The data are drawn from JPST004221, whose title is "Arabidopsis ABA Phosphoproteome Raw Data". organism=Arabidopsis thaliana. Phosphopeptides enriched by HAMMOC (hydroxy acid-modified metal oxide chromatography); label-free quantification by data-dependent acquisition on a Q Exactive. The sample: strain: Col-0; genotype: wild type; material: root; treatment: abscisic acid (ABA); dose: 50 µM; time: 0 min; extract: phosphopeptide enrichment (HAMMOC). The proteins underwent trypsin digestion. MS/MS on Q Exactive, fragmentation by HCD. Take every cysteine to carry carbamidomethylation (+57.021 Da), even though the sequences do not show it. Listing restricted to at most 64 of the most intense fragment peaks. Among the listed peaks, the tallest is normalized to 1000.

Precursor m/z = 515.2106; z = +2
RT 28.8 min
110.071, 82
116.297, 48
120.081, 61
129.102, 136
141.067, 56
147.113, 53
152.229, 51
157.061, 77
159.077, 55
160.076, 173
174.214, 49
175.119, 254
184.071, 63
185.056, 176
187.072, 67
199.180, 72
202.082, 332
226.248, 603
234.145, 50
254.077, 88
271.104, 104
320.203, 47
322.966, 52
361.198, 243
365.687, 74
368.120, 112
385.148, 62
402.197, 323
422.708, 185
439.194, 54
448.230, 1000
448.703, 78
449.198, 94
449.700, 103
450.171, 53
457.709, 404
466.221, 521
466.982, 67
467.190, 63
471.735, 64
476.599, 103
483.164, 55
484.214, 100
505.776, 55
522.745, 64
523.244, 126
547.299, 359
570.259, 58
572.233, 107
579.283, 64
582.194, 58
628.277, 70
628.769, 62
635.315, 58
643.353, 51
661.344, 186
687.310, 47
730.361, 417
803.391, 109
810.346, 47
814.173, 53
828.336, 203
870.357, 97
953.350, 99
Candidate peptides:
* SNS(+79.97)NVSWR | 0.99
Molecular formula: C39H61N14O17P
Monoisotopic mass: 1028.4077 Da
Precursor mass error: -1.0 ppm
Matched intensity: 49%
Cleavages seen: 6 of 7
Neutral mass: 1028.407 Da
Residues whose order the peaks leave open: S1-N2
Labelled peaks:
175.119,y1
361.198,y2
448.230,y3
547.299,y4
661.344,y5
828.336,y6
202.082,b2
582.194,b5
730.361,y6-H3PO4
365.687,y6-H3PO4 2+
422.708,y7-H3PO4 2+
184.071,b2-H2O
185.056,b2-NH3
271.104,b3-H3PO4
385.148,b4-H3PO4
484.214,b5-H3PO4
466.221,p-H3PO4 2+